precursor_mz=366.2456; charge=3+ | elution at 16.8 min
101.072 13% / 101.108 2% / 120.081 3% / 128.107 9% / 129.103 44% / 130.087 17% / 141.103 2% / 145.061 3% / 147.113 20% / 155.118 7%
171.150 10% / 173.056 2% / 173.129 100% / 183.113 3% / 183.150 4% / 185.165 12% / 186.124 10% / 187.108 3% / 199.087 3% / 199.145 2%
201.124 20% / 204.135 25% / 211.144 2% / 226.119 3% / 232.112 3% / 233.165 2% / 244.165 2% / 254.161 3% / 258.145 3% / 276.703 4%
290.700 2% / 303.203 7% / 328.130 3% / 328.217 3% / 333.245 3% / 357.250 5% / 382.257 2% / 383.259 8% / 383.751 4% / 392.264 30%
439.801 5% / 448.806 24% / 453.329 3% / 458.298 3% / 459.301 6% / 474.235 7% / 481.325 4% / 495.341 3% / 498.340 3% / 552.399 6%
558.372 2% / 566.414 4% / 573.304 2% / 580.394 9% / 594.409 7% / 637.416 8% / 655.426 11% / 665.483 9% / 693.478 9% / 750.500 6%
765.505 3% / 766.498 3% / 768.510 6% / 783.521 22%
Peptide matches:
  TVIPRKVVGK (very strong)
Monoisotopic mass: 1095.7128 Da
Error: +2.0 ppm
Bonds covered: 6 of 9
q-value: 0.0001
Source protein: Cytosolic non-specific dipeptidase (Cndp2, Q9D1A2)
Protein's organism: Mus musculus
Precursor neutral mass: 1095.715 Da
Order not shown by the fragments: P4-V7
Peak annotations:
* 173.129 = a2
* 129.103 = y1-H2O
* 392.264 = y7^2+
* 204.135 = y2
* 448.806 = y8^2+
* 783.521 = y7
* 147.113 = y1
* 201.124 = b2
* 130.087 = y1-NH3
* 186.124 = y2-H2O
* 171.150 = int(VV-CO)
* 580.394 = int(PRKVV)
* 637.416 = int(PRKVVG)
* 303.203 = y3
* 481.325 = int(PRKV)
* 183.150 = int(IP-CO)
* 383.751 = y7-NH3^2+
* 187.108 = y2-NH3
* 254.161 = int(PR)
* 498.340 = y9^2+
* 766.498 = y7-NH3
* 495.341 = int(IPRK)
* 183.113 = b2-H2O
* 211.144 = int(IP)
* 382.257 = int(PRK)
* 199.145 = int(VV)
* 101.108 = K immonium

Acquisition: Sampled organism(s): Mus musculus. Conditions of this sample: fraction: SAX fraction pH 11. Protease for the digest: trypsin. The technique used to fragment the peptides was HCD.